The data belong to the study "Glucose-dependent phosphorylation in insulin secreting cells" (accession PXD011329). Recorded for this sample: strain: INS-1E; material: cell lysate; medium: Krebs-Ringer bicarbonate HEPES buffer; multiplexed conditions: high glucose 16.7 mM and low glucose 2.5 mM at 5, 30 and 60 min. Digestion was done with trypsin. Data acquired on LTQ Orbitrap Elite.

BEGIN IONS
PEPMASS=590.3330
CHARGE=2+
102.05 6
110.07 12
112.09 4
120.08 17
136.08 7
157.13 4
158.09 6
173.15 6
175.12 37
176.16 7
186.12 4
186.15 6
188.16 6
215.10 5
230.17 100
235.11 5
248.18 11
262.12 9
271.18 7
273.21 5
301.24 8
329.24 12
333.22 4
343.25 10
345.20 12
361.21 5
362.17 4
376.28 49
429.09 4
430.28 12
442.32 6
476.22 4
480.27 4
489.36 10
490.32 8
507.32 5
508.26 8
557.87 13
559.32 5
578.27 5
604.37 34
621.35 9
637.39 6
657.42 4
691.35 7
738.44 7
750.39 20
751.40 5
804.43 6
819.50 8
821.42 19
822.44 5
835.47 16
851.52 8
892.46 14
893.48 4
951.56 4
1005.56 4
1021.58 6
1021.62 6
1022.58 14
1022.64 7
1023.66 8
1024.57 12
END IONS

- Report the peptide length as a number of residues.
  Peptide length = 8 residues.

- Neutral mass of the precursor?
  First m/z − 1.00728, then × 2: 1178.651 Da.

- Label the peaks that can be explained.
  175.12 y1 +R | 430.28 y4 +AAI | 559.32 y5 +E | 835.47 y7 +YL | 345.20 b1 +(tmt)-D | 508.26 b2 +Y | 621.35 b3 +L | 750.39 b4 +E | 821.42 b5 +A | 892.46 b6 +A | 158.09 y1-NH3 | 271.18 y2-NH3 | 480.27 a2 | 102.05 immonium E | 112.09 immonium R-NH3 | 136.08 immonium Y | 230.17 whole tag

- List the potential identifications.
  (tmt)-DYLEAAIR
Estimated probability: 0.99

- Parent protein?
  RNA helicase (Dhx15, D3ZD97), residues 331 to 338.

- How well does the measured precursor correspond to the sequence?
  Against the calculated m/z of 590.3322, the error is +1.4 ppm.